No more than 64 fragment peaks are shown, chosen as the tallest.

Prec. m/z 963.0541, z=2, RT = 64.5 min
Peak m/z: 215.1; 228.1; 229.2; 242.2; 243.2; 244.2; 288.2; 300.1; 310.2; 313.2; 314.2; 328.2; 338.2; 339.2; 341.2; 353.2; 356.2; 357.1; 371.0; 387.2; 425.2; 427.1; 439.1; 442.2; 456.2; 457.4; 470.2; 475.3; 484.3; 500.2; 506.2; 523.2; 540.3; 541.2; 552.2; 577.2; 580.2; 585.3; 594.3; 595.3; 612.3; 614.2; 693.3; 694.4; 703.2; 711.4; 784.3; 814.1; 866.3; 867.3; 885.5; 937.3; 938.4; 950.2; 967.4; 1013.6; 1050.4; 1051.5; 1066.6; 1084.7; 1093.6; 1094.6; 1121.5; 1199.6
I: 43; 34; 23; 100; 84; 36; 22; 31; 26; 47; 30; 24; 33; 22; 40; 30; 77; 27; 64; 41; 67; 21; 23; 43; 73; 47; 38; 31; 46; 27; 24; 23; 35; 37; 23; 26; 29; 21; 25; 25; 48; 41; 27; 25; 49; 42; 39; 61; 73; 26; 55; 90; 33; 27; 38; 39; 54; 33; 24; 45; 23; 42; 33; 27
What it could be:
1. ELLLTFDGPIQIEPVLK - probable, 90%
Mods: none
Chemical formula: C91H149N19O26
Calculated monoisotopic mass: 1924.0921 Da
Precursor mass error: +0.8 ppm
Intensity explained: 23%
Cleavages seen: 5 of 16
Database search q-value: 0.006
Protein match: Isochorismate synthase MenF (menF, P23973)
Position in protein: 232-248
Species: Bacillus subtilis
Order not shown by the fragments: E1-L3, L4-D7, G8-P9, I10-I12, P14-K17
Peak annotations: y4 at 456.2 | y5 +E at 585.3 | y8^2 +IQI at 470.2 | y10 +GP at 1093.6 | b3 +ELL at 356.2 | y2-18 at 242.2 | y3-18 at 341.2 | y4-17 at 439.1 | b3-18 at 338.2 | b5-18 at 552.2 | a2 at 215.1 | a3 at 328.2 | a11 at 1199.6 | b3 isotope at 357.1

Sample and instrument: The sample was prepared from Bacillus subtilis subsp. subtilis NCIB 3610 = ATCC 6051 = DSM 10. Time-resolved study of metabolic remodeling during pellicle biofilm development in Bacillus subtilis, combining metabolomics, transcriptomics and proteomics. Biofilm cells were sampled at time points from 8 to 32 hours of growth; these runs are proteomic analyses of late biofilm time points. Recorded for this sample: strain: NCIB 3610; material: pellicle biofilm cells; time: 32 h. Digestion: trypsin. The fragmentation method was HCD. Fragments were measured at unit resolution, so match them within 0.5 m/z.